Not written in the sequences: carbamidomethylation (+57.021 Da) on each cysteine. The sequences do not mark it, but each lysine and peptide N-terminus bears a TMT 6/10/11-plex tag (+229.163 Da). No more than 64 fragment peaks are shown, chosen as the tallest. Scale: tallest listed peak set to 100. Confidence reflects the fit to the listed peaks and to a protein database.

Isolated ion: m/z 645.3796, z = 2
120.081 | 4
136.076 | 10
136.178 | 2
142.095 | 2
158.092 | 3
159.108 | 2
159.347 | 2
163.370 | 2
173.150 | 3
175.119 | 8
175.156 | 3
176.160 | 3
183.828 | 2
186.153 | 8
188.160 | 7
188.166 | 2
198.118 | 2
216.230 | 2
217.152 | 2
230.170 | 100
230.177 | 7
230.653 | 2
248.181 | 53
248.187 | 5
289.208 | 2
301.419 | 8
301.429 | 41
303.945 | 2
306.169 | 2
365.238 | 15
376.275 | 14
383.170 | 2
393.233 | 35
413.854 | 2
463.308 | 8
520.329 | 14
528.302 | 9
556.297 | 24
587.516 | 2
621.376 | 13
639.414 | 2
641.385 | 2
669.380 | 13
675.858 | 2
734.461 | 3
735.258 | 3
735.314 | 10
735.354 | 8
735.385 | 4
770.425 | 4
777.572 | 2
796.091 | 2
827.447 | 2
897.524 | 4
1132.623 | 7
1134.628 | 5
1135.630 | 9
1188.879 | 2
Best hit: YYLTGSK
Confidence in the match: very strong, 99%
Modifications: only the fixed ones
Monoisotopic mass: 1288.7433 Da
Error: +1.1 ppm
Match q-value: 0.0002
Source protein: Cadherin 19, type 2 (Cdh19, E9Q3A7)
Protein's organism: Mus musculus
Stretches of unproven order: none
Labelled peaks: imm(Y) at 136.076, intact tag at 230.170, a1+ at 365.238, y1+ at 376.275, b1+ at 393.233, y2+ at 463.308, y3+ at 520.329, a2+ at 528.302, b2+ at 556.297, y4+ at 621.376, a3+ at 641.385, b3+ at 669.380, y5+ at 734.461, b4+ at 770.425, b5+ at 827.447, y6+ at 897.524

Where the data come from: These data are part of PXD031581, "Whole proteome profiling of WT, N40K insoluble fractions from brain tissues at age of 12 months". Material from Mus musculus was analysed. Experimental condition: run type: fraction series; material: hippocampus; time: 12 months of age; extract: RIPA-insoluble fraction (8 M urea, 2% SDS); tmt mix: wild type and N40K transgenic; fraction: 30. The digest was prepared with trypsin. Instrument: Q Exactive HF; fragmentation: HCD.